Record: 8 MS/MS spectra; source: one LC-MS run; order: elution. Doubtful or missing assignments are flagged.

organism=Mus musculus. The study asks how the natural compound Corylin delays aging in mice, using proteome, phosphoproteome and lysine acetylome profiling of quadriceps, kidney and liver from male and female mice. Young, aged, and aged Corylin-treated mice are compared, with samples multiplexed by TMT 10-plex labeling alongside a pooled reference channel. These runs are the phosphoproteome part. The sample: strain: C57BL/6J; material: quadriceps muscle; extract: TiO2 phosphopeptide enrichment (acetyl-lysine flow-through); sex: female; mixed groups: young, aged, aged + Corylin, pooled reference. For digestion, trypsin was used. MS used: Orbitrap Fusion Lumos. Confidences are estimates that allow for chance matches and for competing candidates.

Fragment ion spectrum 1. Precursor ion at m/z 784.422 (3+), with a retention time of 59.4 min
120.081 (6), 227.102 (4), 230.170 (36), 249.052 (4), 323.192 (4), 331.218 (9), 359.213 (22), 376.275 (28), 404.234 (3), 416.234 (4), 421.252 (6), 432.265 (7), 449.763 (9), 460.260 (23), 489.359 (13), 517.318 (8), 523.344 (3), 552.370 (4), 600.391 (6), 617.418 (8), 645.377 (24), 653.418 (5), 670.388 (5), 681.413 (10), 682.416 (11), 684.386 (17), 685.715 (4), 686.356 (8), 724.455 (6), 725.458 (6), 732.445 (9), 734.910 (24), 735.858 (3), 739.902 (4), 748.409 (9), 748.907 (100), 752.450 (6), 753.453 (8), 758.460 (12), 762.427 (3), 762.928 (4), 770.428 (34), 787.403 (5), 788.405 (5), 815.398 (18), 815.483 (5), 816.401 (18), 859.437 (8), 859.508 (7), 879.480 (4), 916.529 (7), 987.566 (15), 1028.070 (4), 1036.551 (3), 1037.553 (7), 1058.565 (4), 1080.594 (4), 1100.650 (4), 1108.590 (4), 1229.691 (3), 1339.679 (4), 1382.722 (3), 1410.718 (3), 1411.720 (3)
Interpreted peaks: 230.170 = whole tag, 376.275 = y1, 645.377 = b4, 987.566 = b8, 489.359 = y2, 758.460 = b5, 732.445 = y4, 517.318 = b3, 617.418 = y3, 859.508 = b6, 916.529 = b7, 600.391 = y3-NH3, 815.483 = y5-CH4SO, 1100.650 = b9, 1058.565 = y7-CH4SO, 879.480 = y5, 1229.691 = b10, 404.234 = b2
Interpretation: [TMT6plex]-SSIQITGALEDQM[Oxidation]N[Deamidated]QLK[TMT6plex] (0.98)

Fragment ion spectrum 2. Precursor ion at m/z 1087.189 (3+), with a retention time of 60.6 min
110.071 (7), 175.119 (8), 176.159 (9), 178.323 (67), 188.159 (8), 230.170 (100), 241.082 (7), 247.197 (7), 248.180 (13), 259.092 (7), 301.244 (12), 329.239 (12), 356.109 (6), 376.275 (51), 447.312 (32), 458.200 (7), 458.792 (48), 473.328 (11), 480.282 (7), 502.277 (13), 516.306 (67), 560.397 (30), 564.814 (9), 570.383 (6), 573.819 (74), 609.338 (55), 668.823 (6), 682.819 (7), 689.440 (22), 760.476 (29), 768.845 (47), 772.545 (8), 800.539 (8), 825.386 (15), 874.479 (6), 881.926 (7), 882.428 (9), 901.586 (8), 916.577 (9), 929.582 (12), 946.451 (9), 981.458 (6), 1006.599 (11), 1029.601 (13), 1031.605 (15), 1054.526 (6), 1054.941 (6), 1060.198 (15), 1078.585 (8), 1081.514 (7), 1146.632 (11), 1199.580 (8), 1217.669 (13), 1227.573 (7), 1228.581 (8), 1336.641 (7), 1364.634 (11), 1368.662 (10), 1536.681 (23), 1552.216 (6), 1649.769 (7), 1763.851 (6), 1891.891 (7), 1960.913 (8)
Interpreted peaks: 230.170 = whole tag, 573.819 = y8++, 516.306 = y7++, 609.338 = y9++, 376.275 = y1, 458.792 = y6++, 768.845 = b9++, 447.312 = y2, 560.397 = y3, 760.476 = y5, 1536.681 = b9, 689.440 = y4, 825.386 = b10++, 1031.605 = y7, 1217.669 = y9, 929.582 = b4, 301.244 = a1, 329.239 = b1, 1146.632 = y8, 1364.634 = b7, 946.451 = b12++, 916.577 = y6, 564.814 = y8-H2O++, 882.428 = b11++ isotope, 1199.580 = a6, 1228.581 = b6 isotope, 800.539 = b3, 1078.585 = b5, 772.545 = a3, 901.586 = a4, 1336.641 = a7, 682.819 = b7++, 1891.891 = b12, 881.926 = b11++, 1649.769 = b10, 110.071 = imm(H), 458.200 = internal ADDR, 1227.573 = b6
Interpretation: [TMT6plex]-VNK[TMT6plex]EC[Methylthio]C[Methylthio]HGDLLEC[Methylthio]ADDRAELAK[TMT6plex] at M+2 (0.99)

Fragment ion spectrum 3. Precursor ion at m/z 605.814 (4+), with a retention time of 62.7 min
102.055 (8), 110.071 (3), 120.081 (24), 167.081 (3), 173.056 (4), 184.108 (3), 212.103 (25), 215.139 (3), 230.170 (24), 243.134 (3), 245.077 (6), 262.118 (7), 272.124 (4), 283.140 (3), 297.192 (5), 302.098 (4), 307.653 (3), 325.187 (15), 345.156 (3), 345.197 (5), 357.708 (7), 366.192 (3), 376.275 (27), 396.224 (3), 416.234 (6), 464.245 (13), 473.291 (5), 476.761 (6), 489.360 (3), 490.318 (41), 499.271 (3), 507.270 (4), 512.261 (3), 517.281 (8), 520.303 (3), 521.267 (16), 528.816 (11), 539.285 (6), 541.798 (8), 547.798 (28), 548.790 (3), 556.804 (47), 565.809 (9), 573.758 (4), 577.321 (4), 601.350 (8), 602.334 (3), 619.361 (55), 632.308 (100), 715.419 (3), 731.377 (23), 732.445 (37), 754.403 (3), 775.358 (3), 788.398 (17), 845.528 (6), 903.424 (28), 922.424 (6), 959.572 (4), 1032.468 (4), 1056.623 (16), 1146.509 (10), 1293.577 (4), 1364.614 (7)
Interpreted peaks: 632.308 = b4, 619.361 = y3, 490.318 = y2, 732.445 = y4, 903.424 = b7, 376.275 = y1, 212.103 = internal PN, 230.170 = whole tag, 120.081 = imm(F), 731.377 = b5, 788.398 = b6, 1056.623 = y7, 325.187 = internal PNI, 528.816 = y7++, 1146.509 = b10, 517.281 = b3, 601.350 = y3-H2O, 102.055 = imm(E), 262.118 = internal GGF, 1364.614 = b12, 845.528 = y5, 416.234 = b2, 245.077 = internal DE, 345.197 = b1, 473.291 = y2-NH3, 272.124 = internal N[Deamidated]VG, 1293.577 = b11, 173.056 = internal GD, 959.572 = y6, 302.098 = internal GDE, 1032.468 = b8, 396.224 = internal APNI, 283.140 = internal APN, 243.134 = internal LE, 602.334 = y3-NH3, 715.419 = y4-NH3, 499.271 = b3-H2O, 184.108 = internal PN-CO, 520.303 = y7-NH3++, 215.139 = internal LE-CO
Interpretation: [TMT6plex]-DATN[Deamidated]VGDEGGFAPNILENK[TMT6plex] (0.99)

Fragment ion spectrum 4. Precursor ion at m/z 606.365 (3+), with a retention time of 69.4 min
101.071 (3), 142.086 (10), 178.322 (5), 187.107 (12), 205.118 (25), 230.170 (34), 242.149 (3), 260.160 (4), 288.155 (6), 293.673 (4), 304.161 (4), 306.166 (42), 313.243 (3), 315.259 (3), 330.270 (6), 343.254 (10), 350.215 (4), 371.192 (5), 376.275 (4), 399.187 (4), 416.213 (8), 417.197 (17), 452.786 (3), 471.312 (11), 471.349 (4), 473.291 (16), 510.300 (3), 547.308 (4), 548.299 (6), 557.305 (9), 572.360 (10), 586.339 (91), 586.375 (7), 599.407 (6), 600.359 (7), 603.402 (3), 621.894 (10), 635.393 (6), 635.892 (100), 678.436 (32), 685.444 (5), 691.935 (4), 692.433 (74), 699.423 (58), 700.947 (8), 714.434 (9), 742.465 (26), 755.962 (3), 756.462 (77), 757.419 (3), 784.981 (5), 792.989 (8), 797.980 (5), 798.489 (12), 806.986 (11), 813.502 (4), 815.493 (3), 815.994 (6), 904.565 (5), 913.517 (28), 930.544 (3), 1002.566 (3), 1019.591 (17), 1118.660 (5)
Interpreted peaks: 586.339 = b3, 699.423 = b4, 230.170 = whole tag, 913.517 = b6, 1019.591 = y6, 798.489 = b5, 471.312 = b2, 343.254 = b1, 600.359 = prec-H2O+++, 1118.660 = y7, 904.565 = y5, 376.275 = y1, 452.786 = y5++, 1002.566 = y6-NH3, 101.071 = imm(Q), 510.300 = y6++, 315.259 = a1
Interpretation: [TMT6plex]-LQDLVDK[Lactyl]LQSK[TMT6plex] (0.65)

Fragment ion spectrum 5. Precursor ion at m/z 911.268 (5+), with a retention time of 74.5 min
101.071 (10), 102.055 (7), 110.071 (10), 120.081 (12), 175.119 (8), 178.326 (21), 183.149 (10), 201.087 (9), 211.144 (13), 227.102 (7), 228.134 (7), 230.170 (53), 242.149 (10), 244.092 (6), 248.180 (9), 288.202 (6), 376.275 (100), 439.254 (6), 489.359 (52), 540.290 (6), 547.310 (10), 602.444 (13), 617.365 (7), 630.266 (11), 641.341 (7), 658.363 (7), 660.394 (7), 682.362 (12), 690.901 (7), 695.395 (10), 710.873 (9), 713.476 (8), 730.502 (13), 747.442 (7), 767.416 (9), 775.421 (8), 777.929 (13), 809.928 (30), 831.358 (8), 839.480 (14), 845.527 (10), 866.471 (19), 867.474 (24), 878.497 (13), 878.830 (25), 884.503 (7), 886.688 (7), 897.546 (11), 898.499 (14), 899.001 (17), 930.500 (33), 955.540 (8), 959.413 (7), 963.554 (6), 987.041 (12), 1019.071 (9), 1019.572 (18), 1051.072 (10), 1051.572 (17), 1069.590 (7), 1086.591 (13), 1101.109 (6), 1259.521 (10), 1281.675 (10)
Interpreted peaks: 376.275 = y1, 230.170 = whole tag, 489.359 = y2, 930.500 = b12++, 809.928 = b10++, 866.471 = b11++, 1051.572 = b14++ isotope, 730.502 = y4, 602.444 = y3, 987.041 = b13++, 695.395 = b8++, 101.071 = imm(Q), 845.527 = y5, 1051.072 = b14++, 242.149 = internal GLA, 775.421 = b5, 713.476 = y4-NH3, 102.055 = imm(E), 747.442 = a5, 244.092 = internal ADG
Interpretation: [TMT6plex]-MVALMQEK[TMT6plex]NDLQLQVQAEADGLADAEERC[Methylthio]DQLIK[TMT6plex] at M+3 (0.50); else [TMT6plex]-MVALMQEK[TMT6plex]NDLQLQ[Deamidated]VQAEADGLADAEERC[Methylthio]DQLIK[TMT6plex] at M+2 (0.20); else [TMT6plex]-MVALMQEK[TMT6plex]NDLQLQVQ[Deamidated]AEADGLADAEERC[Methylthio]DQLIK[TMT6plex] at M+2 (0.20)

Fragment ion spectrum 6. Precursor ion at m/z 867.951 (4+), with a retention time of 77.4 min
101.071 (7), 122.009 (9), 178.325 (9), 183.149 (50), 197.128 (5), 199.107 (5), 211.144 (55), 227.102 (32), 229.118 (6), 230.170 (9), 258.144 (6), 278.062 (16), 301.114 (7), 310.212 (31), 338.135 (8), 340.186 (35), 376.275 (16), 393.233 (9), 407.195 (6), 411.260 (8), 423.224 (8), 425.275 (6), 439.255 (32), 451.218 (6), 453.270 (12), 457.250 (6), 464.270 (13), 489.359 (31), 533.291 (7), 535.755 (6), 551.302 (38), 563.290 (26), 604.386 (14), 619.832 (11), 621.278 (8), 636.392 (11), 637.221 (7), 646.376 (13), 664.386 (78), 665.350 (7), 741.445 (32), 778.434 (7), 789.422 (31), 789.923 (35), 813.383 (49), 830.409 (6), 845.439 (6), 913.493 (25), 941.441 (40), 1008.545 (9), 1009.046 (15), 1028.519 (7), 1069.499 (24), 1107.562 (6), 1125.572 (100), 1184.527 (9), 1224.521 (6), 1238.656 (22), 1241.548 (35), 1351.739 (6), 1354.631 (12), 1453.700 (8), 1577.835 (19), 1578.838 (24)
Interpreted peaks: 1125.572 = y8, 664.386 = b4, 211.144 = internal PI, 183.149 = internal PI-CO, 813.383 = b5, 941.441 = b6, 551.302 = b3, 340.186 = internal PEI, 789.923 = y12++ isotope, 1241.548 = b9, 227.102 = internal EP, 741.445 = y4, 439.255 = internal PIVE, 310.212 = internal IVP, 489.359 = y2, 789.422 = y12++, 563.290 = y8++, 913.493 = y6, 1069.499 = b7, 1578.838 = y12 isotope, 1238.656 = y9, 1577.835 = y12, 376.275 = y1, 278.062 = internal C[Methylthio]Q, 1009.046 = y16++ isotope, 604.386 = y3, 646.376 = b4-H2O, 464.270 = b2, 453.270 = internal PEIL, 1354.631 = b10, 619.832 = y9++, 636.392 = a4, 230.170 = whole tag, 393.233 = b1, 1184.527 = b8, 1008.545 = y16++, 1453.700 = b11, 301.114 = internal QN[Deamidated]G, 533.291 = b3-H2O, 101.071 = imm(Q), 665.350 = internal PIVEPE, 1028.519 = y7, 637.221 = internal PDGDHD, 1107.562 = y8-H2O, 1224.521 = b9-NH3, 457.250 = y6++, 229.118 = internal VE, 1351.739 = y10, 199.107 = internal EP-CO, 197.128 = internal VP
Interpretation: [TMT6plex]-YASIC[Methylthio]QQN[Deamidated]GIVPIVEPEILPDGDHDLK[TMT6plex] (0.95)

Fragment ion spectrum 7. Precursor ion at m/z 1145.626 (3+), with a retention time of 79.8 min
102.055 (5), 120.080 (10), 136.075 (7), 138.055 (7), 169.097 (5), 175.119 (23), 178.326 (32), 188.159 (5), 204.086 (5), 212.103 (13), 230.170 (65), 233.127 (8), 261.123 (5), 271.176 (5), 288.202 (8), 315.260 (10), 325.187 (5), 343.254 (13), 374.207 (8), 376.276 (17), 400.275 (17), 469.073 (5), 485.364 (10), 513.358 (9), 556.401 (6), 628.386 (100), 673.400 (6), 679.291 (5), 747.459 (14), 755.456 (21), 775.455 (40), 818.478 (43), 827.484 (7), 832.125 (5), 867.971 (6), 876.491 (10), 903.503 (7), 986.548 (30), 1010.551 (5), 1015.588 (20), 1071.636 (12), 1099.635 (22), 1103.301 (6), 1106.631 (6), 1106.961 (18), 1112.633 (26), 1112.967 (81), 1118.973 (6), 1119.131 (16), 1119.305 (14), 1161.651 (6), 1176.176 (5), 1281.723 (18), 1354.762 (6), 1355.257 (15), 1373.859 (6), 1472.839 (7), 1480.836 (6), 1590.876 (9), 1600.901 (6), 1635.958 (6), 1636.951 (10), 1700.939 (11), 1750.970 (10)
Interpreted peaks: 628.386 = b4, 1112.967 = prec-H3PO4+++ isotope, 230.170 = whole tag, 818.478 = y13-H3PO4++, 775.455 = b5, 986.548 = b7, 1112.633 = prec-H3PO4+++, 175.119 = y1, 1099.635 = b8, 755.456 = y11++, 1015.588 = y9, 400.275 = b2, 1119.131 = y18-H3PO4++, 1355.257 = y22-H3PO4++ isotope, 747.459 = a5, 212.103 = internal PN, 343.254 = b1, 1071.636 = a8, 1700.939 = b13, 1636.951 = y13-H3PO4 isotope, 120.080 = imm(F), 315.260 = a1, 485.364 = a3, 1750.970 = y14-H3PO4, 513.358 = b3, 374.207 = internal LPY, 233.127 = internal PY-CO, 288.202 = y2, 136.075 = imm(Y), 1472.839 = b11, 673.400 = y6, 1354.762 = y22-H3PO4++, 1635.958 = y13-H3PO4, 271.176 = y2-NH3, 261.123 = internal PY, 325.187 = internal PNL
Interpretation: [TMT6plex]-LGLDFPNLPYLIDGS[Phospho]HK[TMT6plex]ITQSNAILR at M+1 (0.99)

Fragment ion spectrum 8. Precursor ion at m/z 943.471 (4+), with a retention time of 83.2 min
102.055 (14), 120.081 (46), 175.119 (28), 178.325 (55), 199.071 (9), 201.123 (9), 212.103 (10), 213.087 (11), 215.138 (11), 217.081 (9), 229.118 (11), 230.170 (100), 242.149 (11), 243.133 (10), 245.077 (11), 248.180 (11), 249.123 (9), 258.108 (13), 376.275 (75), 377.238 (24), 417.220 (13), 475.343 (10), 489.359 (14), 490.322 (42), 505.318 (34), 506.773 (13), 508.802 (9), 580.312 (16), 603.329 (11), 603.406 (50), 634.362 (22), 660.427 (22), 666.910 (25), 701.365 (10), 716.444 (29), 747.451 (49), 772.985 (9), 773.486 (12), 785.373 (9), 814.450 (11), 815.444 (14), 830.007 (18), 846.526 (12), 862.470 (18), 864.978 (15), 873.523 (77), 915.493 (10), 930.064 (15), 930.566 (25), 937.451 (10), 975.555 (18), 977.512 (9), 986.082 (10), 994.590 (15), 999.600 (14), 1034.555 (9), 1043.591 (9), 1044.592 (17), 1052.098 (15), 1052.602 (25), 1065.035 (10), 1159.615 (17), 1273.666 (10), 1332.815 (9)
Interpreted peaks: 230.170 = whole tag, 873.523 = y11++, 376.275 = y1, 603.406 = b3, 120.081 = imm(F), 490.322 = b2, 505.318 = y2, 716.444 = y8++, 1052.602 = y14++ isotope, 666.910 = y7++, 930.566 = y12++ isotope, 377.238 = b1, 634.362 = y3, 660.427 = b4, 830.007 = y10++, 975.555 = y6, 862.470 = y5, 1159.615 = b9-H3PO4, 1044.592 = b8-H3PO4, 930.064 = y12++, 994.590 = y13++, 1052.098 = y14++, 102.055 = imm(E), 846.526 = b6, 773.486 = y9++ isotope, 229.118 = internal LD, 245.077 = internal ED, 215.138 = internal EI-CO, 986.082 = y13-NH3++, 1273.666 = b10-H3PO4, 243.133 = internal EI, 1043.591 = y14-NH3++, 217.081 = internal ED-CO, 772.985 = y9++, 1332.815 = y7, 201.123 = internal IS
Interpretation: [TMT6plex]-FIIGSVS[Phospho]EDNS[Phospho]EDEISNLVK[TMT6plex]LDLEEK[TMT6plex] at M+1 (0.85); else [TMT6plex]-FIIGS[Phospho]VSEDNS[Phospho]EDEISNLVK[TMT6plex]LDLEEK[TMT6plex] at M+1 (0.15)